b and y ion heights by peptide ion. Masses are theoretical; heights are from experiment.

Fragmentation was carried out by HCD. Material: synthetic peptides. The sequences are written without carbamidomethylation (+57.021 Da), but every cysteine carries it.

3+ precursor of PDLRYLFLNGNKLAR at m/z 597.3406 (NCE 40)
175.119 999 y1
213.087 150 b2
241.640 80 b4++
244.171 20 y4++
246.156 250 y2
323.171 120 b5++
326.171 40 b3
329.703 80 y6++
359.240 380 y3
379.713 140 b6++
386.725 40 y7++
443.267 20 y8++
453.248 50 b7++
482.272 160 b4
487.335 210 y4
601.378 140 y5
645.336 150 b5
658.399 420 y6
732.925 20 y12++
758.420 440 b6
772.442 480 y7
772.933 30 b13++
789.467 70 y13++
808.451 40 b14++
846.981 70 y14++
885.526 140 y8
905.488 320 b7
1018.572 40 b8
1032.595 40 y9

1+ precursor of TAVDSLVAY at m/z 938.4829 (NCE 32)
173.092 999 b2
182.081 90 y1
253.118 146 y2
272.160 561 b3
352.187 90 y3
387.187 831 b4
474.219 584 b5
587.304 640 b6
686.372 101 b7
757.409 11 b8

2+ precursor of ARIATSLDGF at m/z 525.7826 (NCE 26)
166.086 529 y1
223.108 150 y2
228.146 40 b2
338.135 549 y3
341.230 30 b3
357.219 30 b7++
412.267 130 b4
414.732 30 b8++
443.243 50 b9++
451.219 130 y4
513.314 210 b5
538.251 40 y5
600.346 330 b6
639.298 40 y6
710.336 60 y7
713.430 999 b7
823.420 80 y8
828.457 160 b8
885.479 589 b9

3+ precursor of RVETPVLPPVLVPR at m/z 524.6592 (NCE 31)
272.172 30 y2
292.164 50 b5++
340.726 240 y6++
371.240 30 y3
385.219 20 b3
389.253 999 y7++
446.766 10 b8++
484.324 130 y4
486.267 110 b4
583.393 80 y5
680.445 529 y6
682.388 490 b6
777.498 440 y7
795.472 599 b7
890.582 20 y8

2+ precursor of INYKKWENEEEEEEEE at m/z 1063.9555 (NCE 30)
148.060 377 y1
228.134 999 b2
277.103 229 y2
391.198 360 b3
406.146 115 y3
519.293 98 b4
535.188 115 y4
603.301 33 b9++
647.388 295 b5
664.231 65 y5
667.822 82 b10++
732.344 197 b11++
793.273 49 y6
796.865 344 b12++
833.467 246 b6
861.386 459 b13++
868.860 33 y13++
922.316 33 y7
925.908 410 b14++
950.392 65 y14++
962.509 246 b7
990.429 213 b15++
1076.552 98 b8
1205.595 180 b9
1334.638 147 b10
1463.680 115 b11
1592.723 65 b12
1721.765 49 b13
1736.713 33 y13

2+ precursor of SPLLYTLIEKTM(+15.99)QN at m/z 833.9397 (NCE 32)
133.061 30 y1
185.092 280 b2
261.119 80 y2
298.176 999 b3
408.155 60 y3
411.260 519 b4
509.202 60 y4
574.324 160 b5
637.297 220 y5
675.371 90 b6
766.340 260 y6
788.455 60 b7
879.424 270 y7
901.539 30 b8
992.508 180 y8
1030.582 50 b9
1093.556 240 y9
1256.619 240 y10
1259.725 20 b11
1369.703 70 y11

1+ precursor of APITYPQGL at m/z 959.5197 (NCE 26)
282.181 20 b3
317.182 20 y3
383.229 60 b4
414.235 999 y4
546.292 230 b5
577.298 170 y5
643.345 20 b6
678.346 70 y6
771.404 50 b7
828.425 30 b8
888.483 20 y8

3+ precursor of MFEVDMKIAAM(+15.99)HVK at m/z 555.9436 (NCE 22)
147.113 37 y1
279.116 222 b2
393.221 19 y7++
408.159 92 b3
507.227 37 b4
522.788 166 y9++
580.302 111 y10++
601.313 37 y5
622.254 37 b5
629.836 240 y11++
672.350 74 y6
694.357 999 y12++
760.359 19 b13++
767.891 814 y13++
785.434 37 y7

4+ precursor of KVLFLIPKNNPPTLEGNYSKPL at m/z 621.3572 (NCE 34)
132.102 96 y1
228.171 64 b2
229.155 999 y2
304.176 43 y5++
341.255 106 b3
357.250 181 y3
357.749 21 b6++
361.198 32 y6++
444.282 234 y4
488.323 138 b4
584.366 340 b10++
601.407 446 b5
607.345 138 y5
632.892 53 b11++
714.491 404 b6
715.370 11 y13++
721.388 64 y6
731.943 96 b13++
778.409 128 y7
788.485 43 b14++
853.006 11 b15++
881.517 21 b16++
907.452 64 y8
938.538 21 b17++
1020.536 21 y9
1167.725 21 b10

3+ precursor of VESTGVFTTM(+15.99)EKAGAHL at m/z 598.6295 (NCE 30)
132.102 110 y1
229.118 999 b2
269.161 260 y2
316.150 120 b3
340.198 30 y3
397.219 100 y4
436.718 40 y8++
468.257 130 y5
474.219 90 b5
487.242 140 y9++
537.766 210 y10++
596.352 100 y6
611.300 669 y11++
660.834 120 y12++
689.345 410 y13++
725.394 120 y7
739.869 220 y14++
783.385 729 y15++
847.906 140 y16++
872.429 80 y8
973.477 180 y9
1074.525 230 y10
1221.593 230 y11
1377.683 20 y13

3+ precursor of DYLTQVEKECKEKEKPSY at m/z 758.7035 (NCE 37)
182.081 121 y1
269.113 272 y2
279.098 999 b2
366.166 939 y3
392.182 182 b3
493.229 91 b4
494.261 242 y4
584.787 30 y9++
623.304 61 y5
713.356 91 y11++
751.398 91 y6
777.877 91 y12++
827.411 91 y13++
880.441 91 y7
941.964 91 y15++
1008.536 30 y8
1168.567 61 y9
1297.609 61 y10

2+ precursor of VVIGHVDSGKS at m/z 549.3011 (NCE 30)
106.050 60 y1
199.144 999 b2
234.145 120 y2
291.166 30 y3
312.228 80 b3
365.180 180 y7++
369.250 30 b4
378.198 320 y4
393.691 260 y8++
450.233 989 y9++
493.225 160 y5
496.780 140 b10++
499.767 360 y10++
506.309 130 b5
592.294 170 y6
605.377 80 b6
720.404 210 b7
729.353 200 y7
786.374 739 y8
807.436 60 b8
864.457 250 b9
899.458 899 y9
998.527 60 y10

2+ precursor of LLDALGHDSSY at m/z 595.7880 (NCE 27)
182.081 270 y1
227.175 360 b2
269.113 100 y2
342.202 200 b3
413.239 120 b4
526.324 30 b5
539.246 30 y10++
608.231 70 y5
665.253 300 y6
720.404 10 b7
778.337 180 y7
835.431 30 b8
849.374 190 y8
922.463 80 b9
964.401 999 y9
1009.495 120 b10
1077.485 150 y10